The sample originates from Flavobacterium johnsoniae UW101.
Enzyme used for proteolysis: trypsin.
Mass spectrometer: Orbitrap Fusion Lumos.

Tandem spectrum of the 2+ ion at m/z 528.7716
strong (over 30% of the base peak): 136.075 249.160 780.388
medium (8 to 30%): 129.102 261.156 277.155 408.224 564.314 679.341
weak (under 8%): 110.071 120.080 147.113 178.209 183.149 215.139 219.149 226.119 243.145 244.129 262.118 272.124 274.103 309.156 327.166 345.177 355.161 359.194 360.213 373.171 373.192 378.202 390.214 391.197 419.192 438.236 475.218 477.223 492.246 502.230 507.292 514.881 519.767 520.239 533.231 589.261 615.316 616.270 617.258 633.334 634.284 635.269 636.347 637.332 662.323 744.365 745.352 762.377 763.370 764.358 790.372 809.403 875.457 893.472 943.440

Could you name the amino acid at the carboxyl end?
K, lysine.

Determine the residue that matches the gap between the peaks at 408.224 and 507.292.
The step is 99.068; valine (V) has residue mass 99.068 and matches it.

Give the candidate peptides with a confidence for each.
YLTN(deam)GVFNK 99%

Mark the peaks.
147.113 = y1 | 261.156 = y2 | 408.224 = y3 | 507.292 = y4 | 564.314 = y5 | 679.341 = y6 | 780.388 = y7 | 893.472 = y8 | 277.155 = b2 | 378.202 = b3 | 129.102 = y1-H2O | 243.145 = y2-H2O | 244.129 = y2-NH3 | 390.214 = y3-H2O | 391.197 = y3-NH3 | 762.377 = y7-H2O | 875.457 = y8-H2O | 438.236 = y8-H2O^2+ | 475.218 = b4-H2O | 249.160 = a2 | 519.767 = prec-H2O^2+ | 215.139 = LT internal | 262.118 = FN internal | 272.124 = N(deam)GV internal | 274.103 = TN(deam)G internal | 373.171 = TN(deam)GV internal | 419.192 = N(deam)GVF internal | 120.080 = immonium F | 136.075 = immonium Y

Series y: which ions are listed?
y1, y2, y3, y4, y5, y6, y7 and y8.

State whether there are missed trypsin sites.
There are none.

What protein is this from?
Chitinase ChiA (chiA, A5FB63), residues 1196 to 1204.

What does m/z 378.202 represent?
The peak at m/z 378.202 belongs to b3, i.e. the first 3 residues (YLT), charge 1+.